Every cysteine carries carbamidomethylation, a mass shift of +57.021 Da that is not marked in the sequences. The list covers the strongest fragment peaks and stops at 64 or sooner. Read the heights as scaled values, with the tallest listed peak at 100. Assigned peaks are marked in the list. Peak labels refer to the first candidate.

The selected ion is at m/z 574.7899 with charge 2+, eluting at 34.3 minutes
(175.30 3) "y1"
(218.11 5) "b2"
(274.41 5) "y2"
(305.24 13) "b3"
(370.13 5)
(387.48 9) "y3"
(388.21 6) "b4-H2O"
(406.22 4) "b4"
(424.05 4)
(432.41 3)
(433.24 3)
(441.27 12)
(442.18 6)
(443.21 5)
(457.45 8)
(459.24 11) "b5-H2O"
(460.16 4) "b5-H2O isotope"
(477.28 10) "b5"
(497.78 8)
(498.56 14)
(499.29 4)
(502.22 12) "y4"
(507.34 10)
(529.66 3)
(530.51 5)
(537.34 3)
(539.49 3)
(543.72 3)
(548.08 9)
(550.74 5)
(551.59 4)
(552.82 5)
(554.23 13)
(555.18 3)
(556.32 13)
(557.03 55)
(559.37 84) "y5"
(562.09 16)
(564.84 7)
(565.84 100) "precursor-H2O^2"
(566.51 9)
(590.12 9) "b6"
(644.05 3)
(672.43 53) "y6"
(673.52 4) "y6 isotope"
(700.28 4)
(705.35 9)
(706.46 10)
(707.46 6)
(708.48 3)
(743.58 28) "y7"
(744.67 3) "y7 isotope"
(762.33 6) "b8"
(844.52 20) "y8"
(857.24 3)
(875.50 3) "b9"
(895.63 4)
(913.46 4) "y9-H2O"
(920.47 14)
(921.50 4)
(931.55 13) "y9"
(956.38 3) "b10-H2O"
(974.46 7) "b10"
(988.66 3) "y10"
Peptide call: CGSTALGDLVR
Estimated probability: 99%
Modified residues: only the fixed ones | Precursor error: -0.3 ppm | Bonds covered: 10 of 10 | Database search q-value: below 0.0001 | Protein: SGNH hydrolase-type esterase domain-containing protein (BN1708_001049, A0A0G4KRC9) | Position in protein: 256-266 | Taxon: Verticillium longisporum

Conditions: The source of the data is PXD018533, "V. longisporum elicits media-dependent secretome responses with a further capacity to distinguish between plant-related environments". Taxonomy: Verticillium longisporum. Recorded for this sample: strain: Vl43; material: culture supernatant (exoproteome); medium: simulated xylem medium; time: 4 days in test medium after 4 days pre-culture. The protease used was trypsin. How were the spectra acquired? On LTQ Orbitrap Velos, using CID. Fragment tolerance: 0.5 m/z.